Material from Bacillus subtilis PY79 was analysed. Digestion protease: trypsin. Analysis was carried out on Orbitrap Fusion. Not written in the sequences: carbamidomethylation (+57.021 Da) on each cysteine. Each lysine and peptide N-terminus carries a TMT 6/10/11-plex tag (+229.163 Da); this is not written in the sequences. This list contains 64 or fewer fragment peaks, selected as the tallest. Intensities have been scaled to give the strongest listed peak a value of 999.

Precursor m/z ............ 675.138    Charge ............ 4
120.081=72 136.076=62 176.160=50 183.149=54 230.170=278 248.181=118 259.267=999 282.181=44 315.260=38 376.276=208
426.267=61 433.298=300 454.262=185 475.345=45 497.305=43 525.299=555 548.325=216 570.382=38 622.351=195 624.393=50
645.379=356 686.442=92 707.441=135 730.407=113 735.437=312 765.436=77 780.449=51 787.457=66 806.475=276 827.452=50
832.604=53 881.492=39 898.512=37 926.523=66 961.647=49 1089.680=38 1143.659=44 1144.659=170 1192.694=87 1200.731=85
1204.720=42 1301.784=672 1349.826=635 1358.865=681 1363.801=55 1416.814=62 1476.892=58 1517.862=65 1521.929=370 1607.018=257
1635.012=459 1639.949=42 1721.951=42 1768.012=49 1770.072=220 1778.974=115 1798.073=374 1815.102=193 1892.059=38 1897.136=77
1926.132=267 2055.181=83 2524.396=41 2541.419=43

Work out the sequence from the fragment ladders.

Converting the precursor at m/z 675.138 (4+) to neutral mass gives 2696.523 Da.

The y-ion series, read from the C-terminus, with a start of 19.018 (water plus a proton):
y1 376.276: +357.258 = K(+229.16)
y2 475.345: +99.069 = V
y3 832.604: +357.259 = K(+229.16)
y4 961.647: +129.043 = E
y 1301.784: +340.137 = a gap, not read here
y 1416.814: +115.030 = D
y 1517.862: +101.048 = T
y 1721.951: +204.089 = a gap that may be F + G (this step gives no order)
y 1778.974: +57.023 = G
y 1892.059: +113.085 = L/I
The gap from the last y ion to the whole peptide (MH+) is 805.47, which corresponds to a gap, not read here

b ladder, read from the N-terminal end, beginning with a proton (1.007):
b2 454.262: +453.255 = a gap that may be H + S, after taking off the terminal +229.16 (this step gives no order)
b3 525.299: +71.037 = A
b4 622.351: +97.052 = P
b5 735.437: +113.086 = L/I
b6 806.475: +71.038 = A

Result: {453.255}APLALG{204.089}TD{340.137}EKVK, incomplete where a mass is shown. Each L may be isoleucine.

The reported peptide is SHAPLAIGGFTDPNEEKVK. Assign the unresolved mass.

453.255: (tmt)-SH, 453.254 by calculation
204.089: GF, 204.090 by calculation
340.137: PNE, 340.138 by calculation
The peptide's calculated mass is 2696.511 Da.

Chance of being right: 99%
Assignments:
* 120.081 = imm(F)
* 230.170 = tag ion
* 282.181 = internal-APL
* 376.276 = y1
* 426.267 = a2
* 454.262 = b2
* 475.345 = y2
* 497.305 = a3
* 525.299 = b3
* 622.351 = b4
* 707.441 = a5
* 735.437 = b5
* 806.475 = b6
* 827.452 = internal-PNEEK
* 832.604 = y3
* 926.523 = internal-PNEEKV
* 961.647 = y4
* 1301.784 = y7
* 1416.814 = y8
* 1517.862 = y9
* 1721.951 = y11
* 1778.974 = y12
* 1892.059 = y13